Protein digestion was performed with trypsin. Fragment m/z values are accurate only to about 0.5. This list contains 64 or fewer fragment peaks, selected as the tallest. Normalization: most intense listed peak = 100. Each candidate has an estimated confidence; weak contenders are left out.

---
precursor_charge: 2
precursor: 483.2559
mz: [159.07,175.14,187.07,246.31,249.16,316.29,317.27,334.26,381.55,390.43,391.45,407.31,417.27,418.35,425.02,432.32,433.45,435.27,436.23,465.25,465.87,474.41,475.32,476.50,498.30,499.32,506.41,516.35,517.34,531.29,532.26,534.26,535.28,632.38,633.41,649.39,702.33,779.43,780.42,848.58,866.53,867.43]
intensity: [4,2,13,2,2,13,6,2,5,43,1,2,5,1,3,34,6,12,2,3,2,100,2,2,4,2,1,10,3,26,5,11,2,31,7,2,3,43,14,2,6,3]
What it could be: {"VSFTVDAAR": "99%"}
PTMs: none
Error: -0.6 ppm
Bond coverage: 8 of 8
Fragment annotation: 175.14 -> y1, 246.31 -> y2, 432.32 -> y4, 531.29 -> y5, 632.38 -> y6, 779.43 -> y7, 390.43 -> y7++, 866.53 -> y8, 187.07 -> b2, 435.27 -> b4, 534.26 -> b5, 649.39 -> b6, 316.29 -> b3-H2O, 417.27 -> b4-H2O, 516.35 -> b5-H2O, 702.33 -> b7-H2O, 159.07 -> a2, 474.41 -> precursor-H2O++, 418.35 -> b4-H2O isotope, 433.45 -> y4 isotope, 436.23 -> b4 isotope, 532.26 -> y5 isotope, 535.28 -> b5 isotope, 633.41 -> y6 isotope, 780.42 -> y7 isotope, 867.43 -> y8 isotope